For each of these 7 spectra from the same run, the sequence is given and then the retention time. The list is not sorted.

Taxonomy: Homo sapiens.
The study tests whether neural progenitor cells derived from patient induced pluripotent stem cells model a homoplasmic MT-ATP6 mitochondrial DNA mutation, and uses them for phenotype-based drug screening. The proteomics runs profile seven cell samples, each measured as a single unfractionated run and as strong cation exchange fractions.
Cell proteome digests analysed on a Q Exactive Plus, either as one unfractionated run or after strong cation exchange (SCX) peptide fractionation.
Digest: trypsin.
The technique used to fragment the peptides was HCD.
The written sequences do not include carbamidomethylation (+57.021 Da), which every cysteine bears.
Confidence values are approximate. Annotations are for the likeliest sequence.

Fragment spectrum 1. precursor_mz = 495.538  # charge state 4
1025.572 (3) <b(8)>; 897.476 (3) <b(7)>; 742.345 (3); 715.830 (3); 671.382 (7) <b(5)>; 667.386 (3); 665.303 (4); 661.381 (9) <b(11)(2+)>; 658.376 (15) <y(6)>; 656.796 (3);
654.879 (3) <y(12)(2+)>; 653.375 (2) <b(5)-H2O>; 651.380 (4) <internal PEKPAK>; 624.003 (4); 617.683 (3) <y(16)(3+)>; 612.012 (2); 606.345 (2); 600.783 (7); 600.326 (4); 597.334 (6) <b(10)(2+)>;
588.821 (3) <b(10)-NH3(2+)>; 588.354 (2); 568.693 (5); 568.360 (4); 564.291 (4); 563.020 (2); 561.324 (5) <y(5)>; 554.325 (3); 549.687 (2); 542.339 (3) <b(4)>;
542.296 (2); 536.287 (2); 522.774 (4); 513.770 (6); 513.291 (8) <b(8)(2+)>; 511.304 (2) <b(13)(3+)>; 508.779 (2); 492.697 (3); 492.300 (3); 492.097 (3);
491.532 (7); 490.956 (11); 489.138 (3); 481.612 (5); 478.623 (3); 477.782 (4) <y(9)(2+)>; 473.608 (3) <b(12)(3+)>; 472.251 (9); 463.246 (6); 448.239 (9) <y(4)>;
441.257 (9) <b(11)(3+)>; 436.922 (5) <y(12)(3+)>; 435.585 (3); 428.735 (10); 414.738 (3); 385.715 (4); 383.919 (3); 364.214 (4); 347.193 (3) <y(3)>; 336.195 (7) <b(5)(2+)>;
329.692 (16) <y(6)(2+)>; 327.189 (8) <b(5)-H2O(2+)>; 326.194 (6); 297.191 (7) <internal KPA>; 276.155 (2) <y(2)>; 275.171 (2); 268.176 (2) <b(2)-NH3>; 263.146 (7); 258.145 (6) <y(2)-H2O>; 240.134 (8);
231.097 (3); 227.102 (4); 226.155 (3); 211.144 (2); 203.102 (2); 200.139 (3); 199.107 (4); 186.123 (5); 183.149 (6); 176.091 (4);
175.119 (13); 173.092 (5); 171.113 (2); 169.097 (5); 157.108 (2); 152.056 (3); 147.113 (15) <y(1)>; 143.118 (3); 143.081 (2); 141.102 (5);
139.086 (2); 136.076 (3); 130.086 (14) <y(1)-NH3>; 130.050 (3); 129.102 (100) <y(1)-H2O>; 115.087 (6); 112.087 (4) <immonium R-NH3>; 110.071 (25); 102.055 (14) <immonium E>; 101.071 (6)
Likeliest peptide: KREKEPEKPAKPLTAEK 0.99
Recorded at 18.8 min

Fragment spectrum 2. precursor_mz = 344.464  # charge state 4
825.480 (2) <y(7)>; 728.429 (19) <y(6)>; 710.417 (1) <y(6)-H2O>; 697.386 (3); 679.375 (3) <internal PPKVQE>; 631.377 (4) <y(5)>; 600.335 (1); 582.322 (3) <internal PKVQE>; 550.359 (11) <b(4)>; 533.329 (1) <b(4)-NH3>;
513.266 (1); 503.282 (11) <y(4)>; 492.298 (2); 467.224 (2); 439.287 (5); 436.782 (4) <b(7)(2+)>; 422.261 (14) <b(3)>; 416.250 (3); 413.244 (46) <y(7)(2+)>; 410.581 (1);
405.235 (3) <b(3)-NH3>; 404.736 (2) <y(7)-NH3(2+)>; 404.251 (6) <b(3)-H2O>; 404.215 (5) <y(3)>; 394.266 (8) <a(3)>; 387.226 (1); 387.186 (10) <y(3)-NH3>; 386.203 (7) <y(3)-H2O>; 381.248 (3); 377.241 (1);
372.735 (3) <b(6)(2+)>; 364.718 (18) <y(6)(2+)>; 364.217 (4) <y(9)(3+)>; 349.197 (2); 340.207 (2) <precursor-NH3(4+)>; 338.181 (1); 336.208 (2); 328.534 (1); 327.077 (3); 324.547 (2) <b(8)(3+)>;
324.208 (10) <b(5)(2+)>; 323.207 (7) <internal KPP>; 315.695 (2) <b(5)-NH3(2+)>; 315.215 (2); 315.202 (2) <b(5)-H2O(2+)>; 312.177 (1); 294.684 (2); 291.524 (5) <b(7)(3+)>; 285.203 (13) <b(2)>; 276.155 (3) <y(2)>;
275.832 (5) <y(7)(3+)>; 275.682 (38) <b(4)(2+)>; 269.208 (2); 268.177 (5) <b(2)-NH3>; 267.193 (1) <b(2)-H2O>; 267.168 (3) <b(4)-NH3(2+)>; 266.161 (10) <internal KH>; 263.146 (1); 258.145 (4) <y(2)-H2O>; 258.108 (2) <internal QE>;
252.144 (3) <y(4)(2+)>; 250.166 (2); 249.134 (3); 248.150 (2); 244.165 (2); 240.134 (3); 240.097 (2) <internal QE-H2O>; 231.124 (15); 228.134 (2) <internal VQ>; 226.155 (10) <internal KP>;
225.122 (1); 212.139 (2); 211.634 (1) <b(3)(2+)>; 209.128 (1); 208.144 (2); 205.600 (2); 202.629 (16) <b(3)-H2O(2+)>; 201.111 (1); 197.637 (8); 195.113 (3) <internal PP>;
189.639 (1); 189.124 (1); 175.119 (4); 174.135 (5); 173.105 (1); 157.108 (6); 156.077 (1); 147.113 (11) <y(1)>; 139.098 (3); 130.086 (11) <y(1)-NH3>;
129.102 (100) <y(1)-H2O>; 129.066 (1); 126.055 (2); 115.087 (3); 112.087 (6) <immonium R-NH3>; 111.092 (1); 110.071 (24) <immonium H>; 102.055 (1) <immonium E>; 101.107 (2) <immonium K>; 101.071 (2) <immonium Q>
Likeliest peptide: RKHKPPKVQEK 0.99
Recorded at 16.1 min

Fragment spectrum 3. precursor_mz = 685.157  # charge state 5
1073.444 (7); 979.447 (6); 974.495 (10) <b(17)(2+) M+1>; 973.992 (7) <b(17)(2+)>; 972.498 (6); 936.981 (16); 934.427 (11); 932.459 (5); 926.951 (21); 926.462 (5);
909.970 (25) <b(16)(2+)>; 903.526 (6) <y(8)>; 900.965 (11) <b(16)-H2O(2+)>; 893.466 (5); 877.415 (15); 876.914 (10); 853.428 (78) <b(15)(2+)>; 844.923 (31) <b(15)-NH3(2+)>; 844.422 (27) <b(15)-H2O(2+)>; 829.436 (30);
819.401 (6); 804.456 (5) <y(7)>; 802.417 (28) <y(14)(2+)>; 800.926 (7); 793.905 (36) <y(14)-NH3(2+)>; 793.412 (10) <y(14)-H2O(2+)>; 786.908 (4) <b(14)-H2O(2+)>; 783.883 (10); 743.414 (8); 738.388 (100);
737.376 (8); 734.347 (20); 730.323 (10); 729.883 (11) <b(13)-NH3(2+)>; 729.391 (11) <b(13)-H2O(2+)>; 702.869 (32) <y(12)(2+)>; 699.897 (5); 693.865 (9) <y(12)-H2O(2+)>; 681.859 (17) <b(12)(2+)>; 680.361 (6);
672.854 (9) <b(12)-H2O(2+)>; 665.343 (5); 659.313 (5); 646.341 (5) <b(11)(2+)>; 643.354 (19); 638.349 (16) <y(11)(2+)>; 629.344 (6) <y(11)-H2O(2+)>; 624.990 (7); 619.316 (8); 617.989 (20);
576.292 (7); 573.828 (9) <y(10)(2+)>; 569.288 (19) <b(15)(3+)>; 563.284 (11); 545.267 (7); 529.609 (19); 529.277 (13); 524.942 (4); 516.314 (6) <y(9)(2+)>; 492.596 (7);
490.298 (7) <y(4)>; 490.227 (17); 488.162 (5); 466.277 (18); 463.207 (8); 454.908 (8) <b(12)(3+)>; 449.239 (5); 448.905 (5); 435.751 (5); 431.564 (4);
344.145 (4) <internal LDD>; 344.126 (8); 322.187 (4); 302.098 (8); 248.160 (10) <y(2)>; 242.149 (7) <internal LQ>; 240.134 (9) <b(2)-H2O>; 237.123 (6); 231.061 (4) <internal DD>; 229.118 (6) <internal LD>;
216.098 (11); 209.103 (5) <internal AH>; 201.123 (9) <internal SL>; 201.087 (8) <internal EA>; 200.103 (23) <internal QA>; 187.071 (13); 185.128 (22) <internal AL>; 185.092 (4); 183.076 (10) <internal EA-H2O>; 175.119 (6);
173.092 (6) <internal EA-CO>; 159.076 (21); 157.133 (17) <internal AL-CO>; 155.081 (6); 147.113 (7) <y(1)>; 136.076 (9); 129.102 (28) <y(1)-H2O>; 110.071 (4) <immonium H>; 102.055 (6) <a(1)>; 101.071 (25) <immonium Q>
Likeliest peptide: EKKALQEAHQQALDDLQAEEDKVNSLNKTK 0.99
Recorded at 62.6 min

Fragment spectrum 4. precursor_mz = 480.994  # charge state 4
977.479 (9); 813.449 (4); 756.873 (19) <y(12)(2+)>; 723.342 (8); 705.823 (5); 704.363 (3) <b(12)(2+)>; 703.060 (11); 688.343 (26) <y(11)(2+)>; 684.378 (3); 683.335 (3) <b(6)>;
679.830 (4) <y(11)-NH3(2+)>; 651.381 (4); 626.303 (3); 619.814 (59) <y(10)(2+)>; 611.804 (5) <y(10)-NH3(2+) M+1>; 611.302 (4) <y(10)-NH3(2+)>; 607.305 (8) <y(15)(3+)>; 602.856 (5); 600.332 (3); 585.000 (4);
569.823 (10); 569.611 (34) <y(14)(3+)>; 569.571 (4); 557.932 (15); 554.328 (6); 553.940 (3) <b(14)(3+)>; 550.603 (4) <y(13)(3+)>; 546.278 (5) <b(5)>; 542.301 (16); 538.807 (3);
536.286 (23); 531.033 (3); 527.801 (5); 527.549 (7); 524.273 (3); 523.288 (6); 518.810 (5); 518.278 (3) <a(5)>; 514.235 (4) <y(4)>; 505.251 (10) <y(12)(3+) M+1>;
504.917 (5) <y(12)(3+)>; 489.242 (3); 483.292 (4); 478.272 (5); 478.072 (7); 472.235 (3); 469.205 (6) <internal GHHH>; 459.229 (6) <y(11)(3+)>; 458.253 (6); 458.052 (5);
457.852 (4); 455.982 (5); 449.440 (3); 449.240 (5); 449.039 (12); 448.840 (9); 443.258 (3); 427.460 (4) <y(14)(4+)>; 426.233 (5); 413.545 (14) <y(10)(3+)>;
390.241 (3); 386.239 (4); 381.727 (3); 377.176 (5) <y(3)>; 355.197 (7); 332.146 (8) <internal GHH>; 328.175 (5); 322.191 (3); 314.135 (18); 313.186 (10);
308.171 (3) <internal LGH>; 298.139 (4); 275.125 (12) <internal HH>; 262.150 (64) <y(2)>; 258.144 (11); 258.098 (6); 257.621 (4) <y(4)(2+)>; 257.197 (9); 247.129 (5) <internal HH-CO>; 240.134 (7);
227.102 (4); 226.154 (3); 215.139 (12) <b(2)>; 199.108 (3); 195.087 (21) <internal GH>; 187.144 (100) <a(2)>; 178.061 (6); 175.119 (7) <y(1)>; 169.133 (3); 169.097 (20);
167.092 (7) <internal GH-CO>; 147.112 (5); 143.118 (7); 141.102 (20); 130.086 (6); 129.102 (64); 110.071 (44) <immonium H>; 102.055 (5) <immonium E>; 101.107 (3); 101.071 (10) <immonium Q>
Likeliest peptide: TLGHHHPIRTEQHDSR 0.99
Probably mixed in: KPAPEKKPAEKKPTTEEKKPAA/5 at m/z 481.48, with 226.154 -> b(2), 258.144 -> y(3), 386.239 -> y(4), 523.288 -> b(5), 651.381 -> b(6)
Recorded at 18.1 min

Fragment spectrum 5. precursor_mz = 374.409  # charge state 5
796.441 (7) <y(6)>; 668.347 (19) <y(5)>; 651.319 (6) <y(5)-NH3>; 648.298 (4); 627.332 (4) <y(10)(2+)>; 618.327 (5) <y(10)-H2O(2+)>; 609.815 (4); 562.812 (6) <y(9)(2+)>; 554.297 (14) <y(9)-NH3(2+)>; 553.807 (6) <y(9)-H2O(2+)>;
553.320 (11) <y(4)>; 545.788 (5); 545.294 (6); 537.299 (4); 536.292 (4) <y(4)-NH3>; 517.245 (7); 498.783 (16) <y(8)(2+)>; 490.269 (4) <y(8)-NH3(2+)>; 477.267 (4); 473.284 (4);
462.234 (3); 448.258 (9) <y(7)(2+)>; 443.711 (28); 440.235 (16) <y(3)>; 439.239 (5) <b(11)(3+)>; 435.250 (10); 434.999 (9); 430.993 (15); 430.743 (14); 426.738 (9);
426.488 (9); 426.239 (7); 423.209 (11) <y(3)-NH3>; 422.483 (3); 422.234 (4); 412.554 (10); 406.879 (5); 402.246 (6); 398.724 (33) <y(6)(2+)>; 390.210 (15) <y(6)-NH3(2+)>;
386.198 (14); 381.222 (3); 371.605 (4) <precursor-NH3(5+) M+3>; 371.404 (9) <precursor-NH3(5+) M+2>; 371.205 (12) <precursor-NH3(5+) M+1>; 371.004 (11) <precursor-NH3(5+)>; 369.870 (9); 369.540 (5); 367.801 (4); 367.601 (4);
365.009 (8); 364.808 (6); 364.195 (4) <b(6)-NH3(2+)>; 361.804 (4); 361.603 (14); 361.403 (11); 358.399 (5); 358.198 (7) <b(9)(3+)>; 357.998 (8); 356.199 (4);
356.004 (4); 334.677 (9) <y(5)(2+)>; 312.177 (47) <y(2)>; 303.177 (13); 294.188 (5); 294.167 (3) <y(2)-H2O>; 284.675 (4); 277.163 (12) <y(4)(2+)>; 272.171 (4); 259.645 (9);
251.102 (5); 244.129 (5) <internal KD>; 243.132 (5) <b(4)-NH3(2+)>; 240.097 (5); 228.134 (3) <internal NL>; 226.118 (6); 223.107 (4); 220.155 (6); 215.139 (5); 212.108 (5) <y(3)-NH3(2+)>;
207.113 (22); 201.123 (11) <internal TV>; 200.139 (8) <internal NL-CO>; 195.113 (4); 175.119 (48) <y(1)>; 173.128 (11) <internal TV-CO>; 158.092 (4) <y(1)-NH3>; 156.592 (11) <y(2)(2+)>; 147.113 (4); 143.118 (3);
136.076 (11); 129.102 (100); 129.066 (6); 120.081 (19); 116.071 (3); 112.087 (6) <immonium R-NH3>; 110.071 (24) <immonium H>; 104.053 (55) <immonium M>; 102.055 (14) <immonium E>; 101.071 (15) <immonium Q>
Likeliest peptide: MKKNLEQTVKDLQHR 0.99
Recorded at 26.3 min

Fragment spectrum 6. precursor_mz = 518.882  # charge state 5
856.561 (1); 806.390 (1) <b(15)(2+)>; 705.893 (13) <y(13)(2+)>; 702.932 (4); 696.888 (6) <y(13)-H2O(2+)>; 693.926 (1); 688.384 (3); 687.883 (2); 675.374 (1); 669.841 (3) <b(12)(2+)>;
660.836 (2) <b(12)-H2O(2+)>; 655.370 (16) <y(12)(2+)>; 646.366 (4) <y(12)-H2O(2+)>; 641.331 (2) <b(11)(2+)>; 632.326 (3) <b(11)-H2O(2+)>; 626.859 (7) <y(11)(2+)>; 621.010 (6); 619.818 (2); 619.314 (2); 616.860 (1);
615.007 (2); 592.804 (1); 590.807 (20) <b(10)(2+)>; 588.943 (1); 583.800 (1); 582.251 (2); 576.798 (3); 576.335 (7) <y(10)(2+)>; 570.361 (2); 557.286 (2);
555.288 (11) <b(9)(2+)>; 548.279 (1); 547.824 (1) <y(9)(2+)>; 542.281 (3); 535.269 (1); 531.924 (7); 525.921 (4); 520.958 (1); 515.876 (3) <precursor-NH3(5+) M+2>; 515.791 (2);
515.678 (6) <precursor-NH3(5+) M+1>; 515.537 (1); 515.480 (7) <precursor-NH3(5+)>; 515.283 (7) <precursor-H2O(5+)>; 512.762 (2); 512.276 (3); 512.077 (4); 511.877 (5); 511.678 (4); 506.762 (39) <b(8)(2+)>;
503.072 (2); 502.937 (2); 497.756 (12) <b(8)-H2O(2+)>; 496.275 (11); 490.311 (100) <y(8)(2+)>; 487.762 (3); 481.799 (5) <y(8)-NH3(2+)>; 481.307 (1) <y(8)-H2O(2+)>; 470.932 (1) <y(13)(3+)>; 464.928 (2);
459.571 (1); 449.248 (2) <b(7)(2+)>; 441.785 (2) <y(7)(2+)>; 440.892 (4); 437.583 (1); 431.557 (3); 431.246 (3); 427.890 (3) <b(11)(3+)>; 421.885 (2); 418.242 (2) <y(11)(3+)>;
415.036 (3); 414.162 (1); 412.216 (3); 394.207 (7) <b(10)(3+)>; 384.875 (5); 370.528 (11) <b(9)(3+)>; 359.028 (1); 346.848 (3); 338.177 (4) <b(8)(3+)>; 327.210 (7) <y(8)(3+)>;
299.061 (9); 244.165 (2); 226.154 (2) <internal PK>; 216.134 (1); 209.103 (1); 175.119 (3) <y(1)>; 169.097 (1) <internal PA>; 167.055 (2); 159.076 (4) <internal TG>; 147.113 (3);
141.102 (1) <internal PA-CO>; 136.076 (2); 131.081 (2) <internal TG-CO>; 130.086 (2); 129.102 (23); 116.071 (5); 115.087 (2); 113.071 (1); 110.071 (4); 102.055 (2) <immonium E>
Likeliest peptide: TRRPKEEDPATGTGDPPRKKPTR 0.99
Recorded at 18.8 min

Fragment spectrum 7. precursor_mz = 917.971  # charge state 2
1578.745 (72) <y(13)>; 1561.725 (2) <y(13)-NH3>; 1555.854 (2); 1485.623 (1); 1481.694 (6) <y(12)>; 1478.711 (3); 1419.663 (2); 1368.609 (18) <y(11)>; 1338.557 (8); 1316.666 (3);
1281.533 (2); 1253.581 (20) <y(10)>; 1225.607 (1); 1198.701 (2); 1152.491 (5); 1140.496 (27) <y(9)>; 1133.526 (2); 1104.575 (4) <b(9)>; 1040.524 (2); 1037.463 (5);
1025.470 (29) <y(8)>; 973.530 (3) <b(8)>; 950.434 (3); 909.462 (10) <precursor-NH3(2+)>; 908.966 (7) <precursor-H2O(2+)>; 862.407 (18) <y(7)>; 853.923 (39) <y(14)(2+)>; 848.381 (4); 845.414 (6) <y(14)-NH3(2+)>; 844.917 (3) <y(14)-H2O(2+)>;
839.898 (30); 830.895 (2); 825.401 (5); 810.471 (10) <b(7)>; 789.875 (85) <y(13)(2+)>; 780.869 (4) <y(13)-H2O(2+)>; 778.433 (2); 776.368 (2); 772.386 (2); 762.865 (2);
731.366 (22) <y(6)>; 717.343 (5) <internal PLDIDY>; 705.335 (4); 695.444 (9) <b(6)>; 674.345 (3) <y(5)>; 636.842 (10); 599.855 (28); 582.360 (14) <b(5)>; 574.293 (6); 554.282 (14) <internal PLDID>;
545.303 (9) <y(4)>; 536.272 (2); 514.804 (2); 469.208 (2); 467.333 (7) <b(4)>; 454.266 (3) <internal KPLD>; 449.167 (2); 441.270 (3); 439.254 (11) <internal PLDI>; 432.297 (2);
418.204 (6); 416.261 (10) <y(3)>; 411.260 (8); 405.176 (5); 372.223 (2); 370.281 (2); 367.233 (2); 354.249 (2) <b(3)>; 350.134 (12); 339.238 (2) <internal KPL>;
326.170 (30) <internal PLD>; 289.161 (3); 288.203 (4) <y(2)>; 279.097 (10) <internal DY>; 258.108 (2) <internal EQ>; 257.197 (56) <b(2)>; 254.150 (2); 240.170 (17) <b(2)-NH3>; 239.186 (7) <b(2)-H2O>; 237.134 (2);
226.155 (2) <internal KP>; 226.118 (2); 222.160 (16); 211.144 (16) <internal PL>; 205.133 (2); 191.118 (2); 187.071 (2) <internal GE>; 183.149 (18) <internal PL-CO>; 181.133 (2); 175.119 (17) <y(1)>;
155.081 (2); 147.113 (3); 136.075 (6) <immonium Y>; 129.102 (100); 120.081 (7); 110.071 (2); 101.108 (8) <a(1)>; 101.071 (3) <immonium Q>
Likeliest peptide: KKPLDIDYMGEEQLR 0.99
Recorded at 55.3 min